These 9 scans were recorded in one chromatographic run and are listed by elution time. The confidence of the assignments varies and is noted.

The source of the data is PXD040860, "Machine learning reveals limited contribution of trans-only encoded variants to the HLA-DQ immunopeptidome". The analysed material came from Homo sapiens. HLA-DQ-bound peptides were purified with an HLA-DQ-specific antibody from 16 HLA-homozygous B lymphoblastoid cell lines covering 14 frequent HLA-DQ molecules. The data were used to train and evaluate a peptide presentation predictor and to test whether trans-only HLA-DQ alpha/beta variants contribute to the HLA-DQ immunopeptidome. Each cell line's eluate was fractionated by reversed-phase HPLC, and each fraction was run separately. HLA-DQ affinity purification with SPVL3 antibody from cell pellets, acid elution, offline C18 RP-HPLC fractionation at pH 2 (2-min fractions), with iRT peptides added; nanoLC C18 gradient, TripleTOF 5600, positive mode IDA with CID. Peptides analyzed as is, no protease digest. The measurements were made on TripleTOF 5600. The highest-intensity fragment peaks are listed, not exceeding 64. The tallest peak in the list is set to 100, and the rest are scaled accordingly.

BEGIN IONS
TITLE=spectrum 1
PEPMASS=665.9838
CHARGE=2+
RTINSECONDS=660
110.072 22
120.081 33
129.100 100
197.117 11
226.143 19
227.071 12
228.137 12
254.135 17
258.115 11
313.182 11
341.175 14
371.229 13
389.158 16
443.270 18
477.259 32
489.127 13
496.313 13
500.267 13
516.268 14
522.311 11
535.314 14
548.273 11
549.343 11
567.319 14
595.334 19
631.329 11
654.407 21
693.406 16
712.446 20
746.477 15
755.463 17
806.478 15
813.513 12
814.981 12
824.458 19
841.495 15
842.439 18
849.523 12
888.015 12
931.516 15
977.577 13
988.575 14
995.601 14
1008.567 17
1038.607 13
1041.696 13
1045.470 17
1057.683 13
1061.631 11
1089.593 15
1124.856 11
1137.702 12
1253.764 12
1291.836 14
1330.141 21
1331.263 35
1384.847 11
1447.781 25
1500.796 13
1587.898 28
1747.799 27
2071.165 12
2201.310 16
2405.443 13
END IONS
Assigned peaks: -
Ranking: no reliable match

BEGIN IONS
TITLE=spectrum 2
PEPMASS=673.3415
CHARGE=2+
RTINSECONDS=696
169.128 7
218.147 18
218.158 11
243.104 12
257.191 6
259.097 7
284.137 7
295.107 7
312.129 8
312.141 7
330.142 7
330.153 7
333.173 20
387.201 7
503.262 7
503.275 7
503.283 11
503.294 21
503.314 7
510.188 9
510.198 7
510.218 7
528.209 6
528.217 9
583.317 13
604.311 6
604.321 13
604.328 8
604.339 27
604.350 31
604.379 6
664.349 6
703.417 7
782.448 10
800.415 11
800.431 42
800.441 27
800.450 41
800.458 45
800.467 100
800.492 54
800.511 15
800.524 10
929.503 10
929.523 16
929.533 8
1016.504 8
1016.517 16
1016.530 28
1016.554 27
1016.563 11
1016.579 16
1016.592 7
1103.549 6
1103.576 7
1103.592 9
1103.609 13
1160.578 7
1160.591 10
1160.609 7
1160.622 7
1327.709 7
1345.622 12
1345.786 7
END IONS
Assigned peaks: -
Ranking: unidentified

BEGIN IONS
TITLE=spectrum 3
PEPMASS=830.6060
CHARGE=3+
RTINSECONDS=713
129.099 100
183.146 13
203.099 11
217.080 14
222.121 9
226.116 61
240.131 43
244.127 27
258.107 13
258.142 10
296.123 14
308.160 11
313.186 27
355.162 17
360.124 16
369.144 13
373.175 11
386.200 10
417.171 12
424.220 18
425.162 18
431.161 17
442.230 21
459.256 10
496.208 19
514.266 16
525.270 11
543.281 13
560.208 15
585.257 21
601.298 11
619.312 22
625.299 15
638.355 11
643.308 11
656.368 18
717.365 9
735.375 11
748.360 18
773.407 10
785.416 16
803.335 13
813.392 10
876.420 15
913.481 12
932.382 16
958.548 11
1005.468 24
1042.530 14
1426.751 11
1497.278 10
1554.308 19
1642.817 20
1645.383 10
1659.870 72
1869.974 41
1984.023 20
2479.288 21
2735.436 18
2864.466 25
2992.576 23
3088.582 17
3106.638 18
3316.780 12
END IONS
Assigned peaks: -
Ranking: unknown

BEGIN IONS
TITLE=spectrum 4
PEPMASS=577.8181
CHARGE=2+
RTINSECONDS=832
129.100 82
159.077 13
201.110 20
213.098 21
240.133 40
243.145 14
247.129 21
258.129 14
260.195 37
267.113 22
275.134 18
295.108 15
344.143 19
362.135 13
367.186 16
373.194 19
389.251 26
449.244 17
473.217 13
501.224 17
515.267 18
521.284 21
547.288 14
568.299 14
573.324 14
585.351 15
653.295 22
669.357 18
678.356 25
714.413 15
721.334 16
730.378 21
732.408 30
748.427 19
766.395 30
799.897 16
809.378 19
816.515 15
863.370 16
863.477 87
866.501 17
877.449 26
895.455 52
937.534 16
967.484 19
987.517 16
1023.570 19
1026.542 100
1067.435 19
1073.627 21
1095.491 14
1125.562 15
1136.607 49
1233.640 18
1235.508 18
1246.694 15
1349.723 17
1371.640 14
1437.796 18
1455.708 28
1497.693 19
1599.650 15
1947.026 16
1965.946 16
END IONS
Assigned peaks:
260.195,y2 +KL
389.251,y3 +E
732.408,y6 +ETI
863.477,y7 +M
1026.542,y8 +Y
653.295,b5
766.395,b6 +I
895.455,b7 +E
1023.570,b8 +K
243.145,y4-NH3^2+
585.351,y5-H2O
714.413,y6-H2O
275.134,b2-NH3
877.449,b7-H2O
Ranking:
  KYMETIEKL 0.95

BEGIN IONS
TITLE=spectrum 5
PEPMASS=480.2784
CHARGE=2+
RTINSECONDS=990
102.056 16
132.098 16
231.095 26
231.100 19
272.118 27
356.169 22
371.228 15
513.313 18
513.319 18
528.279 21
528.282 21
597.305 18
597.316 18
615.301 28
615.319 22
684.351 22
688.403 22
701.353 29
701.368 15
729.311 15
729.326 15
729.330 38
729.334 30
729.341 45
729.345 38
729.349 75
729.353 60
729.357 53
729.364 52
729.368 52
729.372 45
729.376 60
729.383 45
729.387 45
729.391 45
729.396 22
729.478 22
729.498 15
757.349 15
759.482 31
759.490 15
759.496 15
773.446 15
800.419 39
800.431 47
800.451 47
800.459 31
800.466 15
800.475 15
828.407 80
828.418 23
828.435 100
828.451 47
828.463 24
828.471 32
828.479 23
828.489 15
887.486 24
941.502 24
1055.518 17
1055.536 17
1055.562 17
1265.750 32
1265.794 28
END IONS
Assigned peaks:
132.098,y1 +L
688.403,y6
759.482,y7 +A
272.118,b3 +AEA
513.313,b5 +LK
828.451,b8 +EVS
371.228,y7-H2O^2+
800.451,a8
102.056,E immonium
Ranking:
  AEALKEVSL 0.60
  anything else 0.40

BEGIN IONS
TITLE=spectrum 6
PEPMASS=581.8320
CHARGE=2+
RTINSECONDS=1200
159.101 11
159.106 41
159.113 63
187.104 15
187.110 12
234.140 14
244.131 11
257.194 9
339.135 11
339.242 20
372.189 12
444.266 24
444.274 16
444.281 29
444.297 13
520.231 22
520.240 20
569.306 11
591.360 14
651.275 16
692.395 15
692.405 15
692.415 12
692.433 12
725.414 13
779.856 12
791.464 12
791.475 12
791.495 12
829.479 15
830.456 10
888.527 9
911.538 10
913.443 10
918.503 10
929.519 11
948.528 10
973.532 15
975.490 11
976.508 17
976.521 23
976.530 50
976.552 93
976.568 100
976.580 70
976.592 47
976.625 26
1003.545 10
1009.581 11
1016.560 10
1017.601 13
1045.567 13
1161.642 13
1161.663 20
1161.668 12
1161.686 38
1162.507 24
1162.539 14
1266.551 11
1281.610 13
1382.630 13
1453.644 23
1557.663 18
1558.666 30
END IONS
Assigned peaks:
234.140,y2 +KS
444.281,y4 +PL
591.360,y5 +F
692.395,y6 +T
791.464,y7 +V
976.552,y10 +GGA
187.110,b2 +SV
244.131,b3 +G
372.189,b5 +GA
929.519,b10
159.113,a2
339.242,int(PLK)
Ranking:
  SVGGAVTFPLKS 0.95

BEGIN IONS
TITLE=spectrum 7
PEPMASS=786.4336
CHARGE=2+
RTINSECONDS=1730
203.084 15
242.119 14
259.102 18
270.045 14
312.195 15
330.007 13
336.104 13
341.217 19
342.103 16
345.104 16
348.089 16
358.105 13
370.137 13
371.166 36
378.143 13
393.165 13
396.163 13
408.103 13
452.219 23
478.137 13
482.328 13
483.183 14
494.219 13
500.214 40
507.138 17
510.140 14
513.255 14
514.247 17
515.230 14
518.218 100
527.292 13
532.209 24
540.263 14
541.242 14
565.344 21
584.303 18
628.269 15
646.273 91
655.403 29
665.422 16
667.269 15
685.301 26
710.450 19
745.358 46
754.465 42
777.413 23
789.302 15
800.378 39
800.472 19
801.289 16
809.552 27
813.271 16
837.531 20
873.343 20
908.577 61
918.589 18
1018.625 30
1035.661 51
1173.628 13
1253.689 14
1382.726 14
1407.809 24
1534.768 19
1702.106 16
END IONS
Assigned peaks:
500.214,y5
628.269,y6 +Q
685.301,y7 +G
312.195,a3
777.413,parent-H2O^2+
Ranking:
  PELLAHLLGQAMAHA 0.60
  anything else 0.40

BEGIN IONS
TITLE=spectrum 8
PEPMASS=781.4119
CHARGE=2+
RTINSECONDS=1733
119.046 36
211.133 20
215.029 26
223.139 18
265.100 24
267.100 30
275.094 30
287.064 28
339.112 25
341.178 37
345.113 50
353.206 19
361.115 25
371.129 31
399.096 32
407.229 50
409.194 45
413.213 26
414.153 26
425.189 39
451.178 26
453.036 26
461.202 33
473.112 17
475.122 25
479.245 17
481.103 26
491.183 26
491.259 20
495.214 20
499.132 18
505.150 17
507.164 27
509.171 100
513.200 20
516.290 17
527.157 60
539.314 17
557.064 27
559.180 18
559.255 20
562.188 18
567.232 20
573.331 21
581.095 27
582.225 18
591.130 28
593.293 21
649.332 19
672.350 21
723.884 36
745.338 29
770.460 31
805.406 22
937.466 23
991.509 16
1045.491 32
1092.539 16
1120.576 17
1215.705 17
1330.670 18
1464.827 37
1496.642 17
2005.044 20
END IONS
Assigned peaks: -
Ranking: unknown

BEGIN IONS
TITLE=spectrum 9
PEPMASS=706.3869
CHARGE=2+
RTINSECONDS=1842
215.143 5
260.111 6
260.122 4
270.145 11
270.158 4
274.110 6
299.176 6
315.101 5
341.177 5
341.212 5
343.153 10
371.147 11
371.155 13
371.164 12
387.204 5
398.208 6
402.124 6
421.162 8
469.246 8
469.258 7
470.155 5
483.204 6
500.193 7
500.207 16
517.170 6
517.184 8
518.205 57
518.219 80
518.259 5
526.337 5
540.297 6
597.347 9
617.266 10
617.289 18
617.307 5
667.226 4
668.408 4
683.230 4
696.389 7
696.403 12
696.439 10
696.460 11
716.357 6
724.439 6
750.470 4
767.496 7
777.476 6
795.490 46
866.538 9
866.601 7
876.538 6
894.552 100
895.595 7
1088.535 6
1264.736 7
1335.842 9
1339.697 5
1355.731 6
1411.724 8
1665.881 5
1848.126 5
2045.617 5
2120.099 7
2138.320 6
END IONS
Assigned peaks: -
Ranking: unknown